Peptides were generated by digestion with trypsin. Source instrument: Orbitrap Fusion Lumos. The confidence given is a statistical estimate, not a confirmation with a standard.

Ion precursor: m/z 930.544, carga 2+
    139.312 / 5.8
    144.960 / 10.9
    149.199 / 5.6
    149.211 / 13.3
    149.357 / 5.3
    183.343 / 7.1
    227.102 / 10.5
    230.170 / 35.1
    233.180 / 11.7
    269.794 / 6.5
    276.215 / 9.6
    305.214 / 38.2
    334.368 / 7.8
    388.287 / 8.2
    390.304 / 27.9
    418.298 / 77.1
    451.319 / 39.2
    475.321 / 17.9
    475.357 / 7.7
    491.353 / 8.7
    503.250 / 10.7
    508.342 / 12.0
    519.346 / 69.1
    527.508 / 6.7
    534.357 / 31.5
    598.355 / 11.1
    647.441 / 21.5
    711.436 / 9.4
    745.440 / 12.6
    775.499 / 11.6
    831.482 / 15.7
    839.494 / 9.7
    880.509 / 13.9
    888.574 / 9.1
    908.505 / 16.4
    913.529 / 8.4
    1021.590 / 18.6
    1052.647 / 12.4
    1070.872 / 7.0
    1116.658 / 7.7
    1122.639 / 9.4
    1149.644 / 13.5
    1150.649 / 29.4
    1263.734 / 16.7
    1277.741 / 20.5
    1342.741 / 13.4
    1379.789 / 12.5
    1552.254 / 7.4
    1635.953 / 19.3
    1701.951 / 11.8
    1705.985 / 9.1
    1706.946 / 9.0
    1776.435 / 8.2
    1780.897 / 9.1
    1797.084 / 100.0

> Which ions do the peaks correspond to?
y1 +K[TMTpro] at 451.319 | y2 +M[Oxidation] at 598.355 | y3 +L at 711.436 | y4 +Q at 839.494 | b1 +[TMTpro]-L at 418.298 | b2 +T at 519.346 | b4 +PE at 745.440 | b5 +Y at 908.505 | b6 +L at 1021.590 | b7 +Q at 1149.644 | y2-CH4SO at 534.357 | y3-CH4SO at 647.441 | y4-CH4SO at 775.499 | y8-CH4SO at 1277.741 | a1 at 390.304 | a2 at 491.353 | a5 at 880.509 | int PEYL at 503.250 | intact tag at 305.214

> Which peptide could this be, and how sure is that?
[TMTpro]-LTPEYLQLM[Oxidation]K[TMTpro] [99%]

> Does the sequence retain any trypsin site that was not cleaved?
Zero.